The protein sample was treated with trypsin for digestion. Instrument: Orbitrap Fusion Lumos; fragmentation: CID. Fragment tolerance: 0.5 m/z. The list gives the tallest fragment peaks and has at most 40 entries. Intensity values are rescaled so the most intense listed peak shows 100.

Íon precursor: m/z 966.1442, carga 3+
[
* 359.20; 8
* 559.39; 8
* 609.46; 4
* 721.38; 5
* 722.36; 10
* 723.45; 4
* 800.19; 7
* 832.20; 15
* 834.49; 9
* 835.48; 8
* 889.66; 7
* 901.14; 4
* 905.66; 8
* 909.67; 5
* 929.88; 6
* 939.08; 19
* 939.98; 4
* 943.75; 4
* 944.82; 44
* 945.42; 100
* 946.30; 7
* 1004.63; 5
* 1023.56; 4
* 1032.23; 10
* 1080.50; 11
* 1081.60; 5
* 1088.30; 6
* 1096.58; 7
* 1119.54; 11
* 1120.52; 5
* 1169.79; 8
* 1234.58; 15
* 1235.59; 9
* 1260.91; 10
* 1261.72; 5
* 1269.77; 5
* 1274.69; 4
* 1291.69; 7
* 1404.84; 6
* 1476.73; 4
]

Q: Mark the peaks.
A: 359.20 y3 or b1, 559.39 y5, 609.46 y11(2+), 721.38 b4, 722.36 y6, 723.45 y6 isotope, 832.20 y16(2+), 834.49 b5, 835.48 y7, 889.66 y17(2+), 905.66 b6, 1004.63 b7, 1023.56 y9, 1032.23 y20(2+), 1080.50 y10, 1081.60 y10 isotope, 1119.54 b8, 1120.52 b8 isotope, 1169.79 b20(2+), 1234.58 b9, 1235.59 b9 isotope, 1291.69 b10, 1404.84 b11

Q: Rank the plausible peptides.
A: {"(tmt)-EFNTIAVDDGIAM(ox)GHGGMLYSLPSR": "90%", "(tmt)-EFNTIAVDDGIAMGHGGM(ox)LYSLPSR": "10%"}
Positional isomers that this scan does not fully resolve.

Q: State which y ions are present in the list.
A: y5, y6, y7, y9, y10, y11, y16, y17 and y20.

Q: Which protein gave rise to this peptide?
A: Dihydroxy-acid dehydratase (ilvD, Q31QL1), residues 73 to 97.

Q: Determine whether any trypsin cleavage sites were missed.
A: No missed sites.